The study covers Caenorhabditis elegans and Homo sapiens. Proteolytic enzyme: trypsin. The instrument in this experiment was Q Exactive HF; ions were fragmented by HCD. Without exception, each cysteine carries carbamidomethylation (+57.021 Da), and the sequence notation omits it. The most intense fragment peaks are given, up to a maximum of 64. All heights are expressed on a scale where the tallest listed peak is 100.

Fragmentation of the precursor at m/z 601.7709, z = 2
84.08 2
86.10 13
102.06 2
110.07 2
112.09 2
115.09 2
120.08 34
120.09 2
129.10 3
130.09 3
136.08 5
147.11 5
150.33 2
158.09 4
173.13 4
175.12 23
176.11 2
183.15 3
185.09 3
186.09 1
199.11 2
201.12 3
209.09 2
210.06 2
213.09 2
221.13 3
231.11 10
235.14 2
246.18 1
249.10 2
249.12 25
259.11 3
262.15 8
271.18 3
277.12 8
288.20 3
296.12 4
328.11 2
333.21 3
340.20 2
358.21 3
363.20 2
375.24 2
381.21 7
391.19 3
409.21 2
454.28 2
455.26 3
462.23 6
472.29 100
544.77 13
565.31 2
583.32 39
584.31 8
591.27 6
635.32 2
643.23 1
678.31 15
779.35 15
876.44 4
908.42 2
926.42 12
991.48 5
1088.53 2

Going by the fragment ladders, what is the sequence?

At charge 2+, a precursor m/z of 601.7709 gives a neutral mass of 1201.527 Da.

y ions read from the C-terminal end; the starting point is water plus a proton (19.018):
y1 175.12: +156.10 = R
y2 262.15: +87.03 = S
y3 391.19: +129.04 = E
y4 462.23: +71.04 = A
y5 591.27: +129.04 = E
y6 678.31: +87.04 = S
y7 779.35: +101.04 = T
y8 926.42: +147.07 = F
Last y ion to MH+: 276.11 = perhaps E + F (order unknown)

Result: [276.11]FTSEAESR, incomplete where a mass is shown.

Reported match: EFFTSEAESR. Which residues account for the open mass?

EF weighs 276.111, for the gap of 276.11.
Its calculated mass is 1201.525 Da, and the precursor gives 1201.527.

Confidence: near certain
Assigned peaks: imm. F (120.08), a2 (249.12), y1 (175.12), y7 (779.35), y6 (678.31), y8 (926.42), y2 (262.15), b2 (277.12), y4 (462.23), y5 (591.27), y1-NH3 (158.09), b2-H2O (259.11), y3 (391.19), a1 (102.06), imm. R-NH3 (112.09), y8-H2O (908.42)